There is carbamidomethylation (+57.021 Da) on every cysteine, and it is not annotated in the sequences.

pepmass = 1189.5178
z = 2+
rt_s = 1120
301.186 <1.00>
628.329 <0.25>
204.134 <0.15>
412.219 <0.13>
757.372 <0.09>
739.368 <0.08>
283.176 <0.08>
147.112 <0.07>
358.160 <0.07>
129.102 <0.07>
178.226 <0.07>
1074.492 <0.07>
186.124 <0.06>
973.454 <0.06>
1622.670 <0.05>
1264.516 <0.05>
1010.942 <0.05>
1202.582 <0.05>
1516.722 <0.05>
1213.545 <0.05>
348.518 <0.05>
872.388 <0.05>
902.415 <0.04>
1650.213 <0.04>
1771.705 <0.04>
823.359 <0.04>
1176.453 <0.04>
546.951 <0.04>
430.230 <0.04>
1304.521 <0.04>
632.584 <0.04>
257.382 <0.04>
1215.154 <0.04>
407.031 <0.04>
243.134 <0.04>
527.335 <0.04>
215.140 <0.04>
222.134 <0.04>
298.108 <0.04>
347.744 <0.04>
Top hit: LEDAGSCEGQEKTTDEPTEPGK (99%)
Mods: only the fixed ones | Chemical formula: C95H152N26O43S | Error: -0.7 ppm | Matched intensity: 75% | Neutral mass: 2377.021 Da
Peak identities: 129.102 (y1-H2O), 147.112 (y1), 186.124 (y2-H2O), 204.134 (y2), 215.140 (a2), 243.134 (b2), 283.176 (y3-H2O), 301.186 (y3), 358.160 (b3), 412.219 (y4-H2O), 430.230 (y4), 628.329 (y6), 739.368 (y7-H2O), 757.372 (y7), 872.388 (y8), 973.454 (y9), 1010.942 (y19++), 1074.492 (y10), 1176.453 (b11), 1202.582 (y11), 1516.722 (y14)

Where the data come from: The sample: run type: standard. Fragmentation was carried out by HCD. Material: synthetic peptides.